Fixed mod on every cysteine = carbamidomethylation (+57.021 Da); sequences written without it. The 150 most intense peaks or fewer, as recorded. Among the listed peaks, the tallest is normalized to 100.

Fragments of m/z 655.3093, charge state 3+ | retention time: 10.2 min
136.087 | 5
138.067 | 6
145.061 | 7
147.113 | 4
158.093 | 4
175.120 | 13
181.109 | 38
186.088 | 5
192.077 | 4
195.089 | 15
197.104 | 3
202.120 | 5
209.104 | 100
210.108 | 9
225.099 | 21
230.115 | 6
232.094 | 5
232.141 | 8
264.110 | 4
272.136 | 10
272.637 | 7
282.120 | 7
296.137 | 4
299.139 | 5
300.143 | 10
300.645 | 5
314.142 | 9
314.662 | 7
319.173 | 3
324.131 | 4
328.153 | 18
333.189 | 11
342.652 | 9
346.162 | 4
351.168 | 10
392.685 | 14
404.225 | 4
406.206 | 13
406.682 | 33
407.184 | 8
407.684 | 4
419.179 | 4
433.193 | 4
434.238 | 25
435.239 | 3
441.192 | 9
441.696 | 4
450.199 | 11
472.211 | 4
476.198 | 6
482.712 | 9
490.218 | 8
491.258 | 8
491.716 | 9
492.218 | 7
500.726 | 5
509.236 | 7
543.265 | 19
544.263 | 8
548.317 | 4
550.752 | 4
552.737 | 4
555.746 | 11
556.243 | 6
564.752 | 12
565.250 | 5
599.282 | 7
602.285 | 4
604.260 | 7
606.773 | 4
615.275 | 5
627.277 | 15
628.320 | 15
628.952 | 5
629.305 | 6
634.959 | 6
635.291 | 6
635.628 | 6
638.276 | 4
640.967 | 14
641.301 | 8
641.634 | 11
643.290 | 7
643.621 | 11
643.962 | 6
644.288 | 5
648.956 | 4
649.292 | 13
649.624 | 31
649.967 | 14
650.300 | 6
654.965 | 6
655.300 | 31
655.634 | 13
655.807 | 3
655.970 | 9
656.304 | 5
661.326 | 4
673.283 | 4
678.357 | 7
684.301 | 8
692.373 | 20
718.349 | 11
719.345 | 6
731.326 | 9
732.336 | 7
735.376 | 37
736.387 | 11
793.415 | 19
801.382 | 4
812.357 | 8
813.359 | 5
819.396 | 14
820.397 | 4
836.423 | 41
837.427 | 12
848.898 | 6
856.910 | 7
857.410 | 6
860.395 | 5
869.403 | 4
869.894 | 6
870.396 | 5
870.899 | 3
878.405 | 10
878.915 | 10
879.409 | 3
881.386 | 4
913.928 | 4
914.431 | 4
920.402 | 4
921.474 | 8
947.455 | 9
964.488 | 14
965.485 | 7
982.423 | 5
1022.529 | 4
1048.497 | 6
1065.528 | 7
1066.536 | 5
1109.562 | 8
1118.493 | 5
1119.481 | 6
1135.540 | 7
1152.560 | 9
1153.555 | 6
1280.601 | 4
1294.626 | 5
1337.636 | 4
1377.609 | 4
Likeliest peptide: HAHSGHGQSTQTGSR[Deamidated]TTGR [90%]
Chemical formula: C76H122N32O30
Calculated monoisotopic mass: 1962.9005 Da
Cleavages seen: 17 of 18
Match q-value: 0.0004
Source protein: Filaggrin-2 (FLG2, Q5D862)
Protein's organism: Homo sapiens
Precursor neutral mass: 1962.906 Da
Assignments: 209.104 b2 | 836.423 y8 | 181.109 a2 | 735.376 y7 | 406.682 b8++ | 649.624 prec-NH3+++ | 434.238 y4 | 225.099 internal-HS | 328.153 b3-H2O | 195.089 internal-GH | 627.277 b6 | 819.396 y8-NH3 | 964.488 y9 | 175.120 y1 | 837.427 y8 M+1 | 564.752 b11++ | 333.189 y3 | 718.349 y7-NH3 | 555.746 b11-H2O++ | 450.199 b9++ | 878.405 y17++ | 210.108 b2 M+1 | 441.192 b9-H2O++ | 947.455 y9-NH3 | 491.716 b10-H2O++ | 1152.560 y11 | 342.652 b7++ | 314.142 b6++ | 490.218 b5 | 407.184 b8++ M+1 | 812.357 b8 | 684.301 b7 | 232.141 y2 | 599.282 a6 | 1065.528 y10 | 678.357 y6 | 145.061 internal-SG | 282.120 internal-HSG | 965.485 y9 M+1 | 492.218 b10-H2O++ M+1 | 1135.540 y11-NH3 | 1048.497 y10-NH3 | 1153.555 y11 M+1 | 869.894 y17-NH3++ | 230.115 internal-TQ | 556.243 b11-H2O++ M+1 | 500.726 b10++ | 615.275 b12++ | 982.423 b10-H2O | 870.396 y17-NH3++ M+1 | 186.088 internal-GQ | 1066.536 y10 M+1 | 565.250 b11++ M+1 | 656.304 a7 | 813.359 b8 M+1 | 202.120 internal-TQ-CO | 820.397 y8-NH3 M+1 | 1337.636 y13 | 881.386 b9-H2O | 346.162 b3 | 158.093 y1-NH3 | 661.326 y6-NH3 | 264.110 internal-HSG-H2O | 296.137 internal-AHS | 914.431 y18++ M+1 | 419.179 internal-HSGH | 441.696 b9-H2O++ M+1 | 433.193 b4 | 407.684 b8++ M+2 | 472.211 b5-H2O | 913.928 y18++ | 869.403 y17-H2O++ | 870.899 y17-NH3++ M+2 | 435.239 y4 M+1 | 197.104 internal-HS-CO

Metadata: The sample is from Homo sapiens. Experimental condition: material: reconstructed human epidermis; treatment: phthalic anhydride (13C). Proteolysis was carried out with trypsin. The spectra were recorded on Q Exactive HF.